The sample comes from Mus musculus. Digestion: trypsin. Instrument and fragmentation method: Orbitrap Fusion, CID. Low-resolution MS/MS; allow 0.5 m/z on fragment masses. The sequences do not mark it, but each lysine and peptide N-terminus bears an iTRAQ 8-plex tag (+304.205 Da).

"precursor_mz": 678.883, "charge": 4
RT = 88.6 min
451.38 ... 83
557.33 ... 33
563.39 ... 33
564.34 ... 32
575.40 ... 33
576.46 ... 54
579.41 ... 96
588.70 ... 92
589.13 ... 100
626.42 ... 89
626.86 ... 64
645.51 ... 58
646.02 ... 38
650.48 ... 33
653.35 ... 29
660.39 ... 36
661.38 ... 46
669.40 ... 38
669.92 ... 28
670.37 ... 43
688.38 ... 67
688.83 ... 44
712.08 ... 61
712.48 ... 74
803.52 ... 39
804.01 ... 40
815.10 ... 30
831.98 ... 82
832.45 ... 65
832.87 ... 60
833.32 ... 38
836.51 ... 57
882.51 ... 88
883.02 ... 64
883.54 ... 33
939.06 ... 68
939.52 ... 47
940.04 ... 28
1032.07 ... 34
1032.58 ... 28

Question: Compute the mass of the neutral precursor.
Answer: Computed: 2711.503 Da. Method: (m/z − 1.00728) × 4.

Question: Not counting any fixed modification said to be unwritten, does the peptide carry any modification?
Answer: None to report.

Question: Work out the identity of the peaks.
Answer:
y1 451.38
y2 579.41
y3 650.48
y5 836.51
b11++ 882.51
b12++ 939.06
b14++ 1032.07

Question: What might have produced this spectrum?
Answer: LKDDPSQSANVLGEAQK
How sure: very high